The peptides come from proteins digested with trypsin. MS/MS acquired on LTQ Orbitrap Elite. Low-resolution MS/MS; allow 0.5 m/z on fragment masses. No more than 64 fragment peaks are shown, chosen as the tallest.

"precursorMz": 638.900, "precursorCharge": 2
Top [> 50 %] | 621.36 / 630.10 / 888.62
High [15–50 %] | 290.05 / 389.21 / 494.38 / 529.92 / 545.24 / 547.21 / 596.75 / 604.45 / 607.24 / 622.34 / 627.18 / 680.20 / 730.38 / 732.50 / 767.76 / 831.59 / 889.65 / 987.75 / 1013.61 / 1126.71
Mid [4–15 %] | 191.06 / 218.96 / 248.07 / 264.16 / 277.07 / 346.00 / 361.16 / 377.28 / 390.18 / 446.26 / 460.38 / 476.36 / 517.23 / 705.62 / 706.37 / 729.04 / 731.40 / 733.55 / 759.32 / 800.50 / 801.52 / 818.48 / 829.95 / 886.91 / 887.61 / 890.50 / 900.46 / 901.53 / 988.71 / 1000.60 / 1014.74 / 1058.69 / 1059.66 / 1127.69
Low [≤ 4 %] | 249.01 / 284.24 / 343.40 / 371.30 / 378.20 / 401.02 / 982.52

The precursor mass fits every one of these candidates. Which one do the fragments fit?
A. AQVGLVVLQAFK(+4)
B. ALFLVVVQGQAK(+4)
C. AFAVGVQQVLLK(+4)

The answer is C, AFAVGVQQVLLK(+4).

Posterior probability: 0.99
Annotated peaks:
m/z 264.16: y2
m/z 377.28: y3
m/z 476.36: y4
m/z 604.45: y5
m/z 732.50: y6
m/z 831.59: y7
m/z 888.62: y8
m/z 987.75: y9
m/z 494.38: y9++
m/z 1058.69: y10
m/z 529.92: y10++
m/z 290.05: b3
m/z 389.21: b4
m/z 446.26: b5
m/z 545.24: b6
m/z 801.52: b8
m/z 900.46: b9
m/z 1013.61: b10
m/z 1126.71: b11
m/z 371.30: b4-H2O
m/z 191.06: a2
m/z 361.16: a4
m/z 630.10: precursor-H2O++
m/z 378.20: y3 M+1
m/z 390.18: b4 M+1
m/z 733.55: y6 M+1
m/z 889.65: y8 M+1
m/z 901.53: b9 M+1
m/z 988.71: y9 M+1
m/z 1014.74: b10 M+1
m/z 1059.66: y10 M+1
m/z 1127.69: b11 M+1